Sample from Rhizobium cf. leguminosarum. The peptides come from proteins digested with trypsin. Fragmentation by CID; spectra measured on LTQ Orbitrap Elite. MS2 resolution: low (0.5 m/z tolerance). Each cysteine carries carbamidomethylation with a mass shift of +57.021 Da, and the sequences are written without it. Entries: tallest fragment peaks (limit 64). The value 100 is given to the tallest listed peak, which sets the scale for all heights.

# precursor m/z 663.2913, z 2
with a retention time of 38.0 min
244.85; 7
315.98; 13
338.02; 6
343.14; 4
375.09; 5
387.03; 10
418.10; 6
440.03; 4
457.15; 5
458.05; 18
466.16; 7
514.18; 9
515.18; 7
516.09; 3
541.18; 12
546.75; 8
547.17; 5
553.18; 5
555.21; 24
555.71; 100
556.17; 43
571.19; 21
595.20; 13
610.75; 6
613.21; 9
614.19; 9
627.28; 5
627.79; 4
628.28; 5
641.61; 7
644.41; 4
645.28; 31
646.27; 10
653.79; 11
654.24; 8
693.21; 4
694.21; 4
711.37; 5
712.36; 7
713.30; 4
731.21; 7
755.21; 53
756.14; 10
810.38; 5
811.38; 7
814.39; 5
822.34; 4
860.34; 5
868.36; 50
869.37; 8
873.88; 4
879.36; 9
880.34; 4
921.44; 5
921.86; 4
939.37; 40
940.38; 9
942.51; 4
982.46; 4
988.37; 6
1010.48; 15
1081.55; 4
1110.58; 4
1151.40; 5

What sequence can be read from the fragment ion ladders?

The precursor's neutral mass is 1324.568 Da, given m/z 663.2913 and charge 2+.

y fragments, read from the C-terminus, starting with one water and one proton (19.018):
y2 338.02: +319.00 = a mass that would fit R + Y
y3 466.16: +128.14 = K/Q
y4 595.20: +129.04 = E
y5 755.21: +160.01 = C(+57.02)
y6 868.36: +113.15 = L/I
y7 939.37: +71.01 = A
y8 1010.48: +71.11 = A
y9 1081.55: +71.07 = A
Beyond the last y ion, up to the whole peptide (MH+): 244.03 = a mass that would fit D + E, or F + P, or L/I + M, or M(+15.99) + P

Start at 1.007 (a proton) and follow the b series from the N-terminus:
b ion 315.98: +314.97 = a mass that would fit E + W
b ion 387.03: +71.05 = A
b ion 458.05: +71.02 = A
b ion 571.19: +113.14 = L/I
b ion 731.21: +160.02 = C(+57.02)
b ion 860.34: +129.13 = E
b ion 988.37: +128.03 = K/Q
b ion 1151.40: +163.03 = Y
Taking water and the last b ion from MH+ leaves 156.16 = R

Partial sequence: <gap 244.03>AAALCE(K/Q)YR. Any L could be I.

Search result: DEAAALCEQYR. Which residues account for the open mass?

DE weighs 244.070, for the gap of 244.03.
Peptide mass: 1324.572 Da (calculated).

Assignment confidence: confident, 99%
Peak labels: 755.21 [y5], 868.36 [y6], 939.37 [y7], 571.19 [b6], 458.05 [b5], 1010.48 [y8], 595.20 [y4], 315.98 [b3], 541.18 [y9^2], 387.03 [b4], 756.14 [y5 isotope], 940.38 [y7 isotope], 654.24 [prec-H2O^2], 869.37 [y6 isotope], 466.16 [y3], 731.21 [b7], 338.02 [y2], 988.37 [b9], 921.44 [y7-H2O], 553.18 [b6-H2O], 860.34 [b8], 1151.40 [b10], 440.03 [b5-H2O], 1081.55 [y9]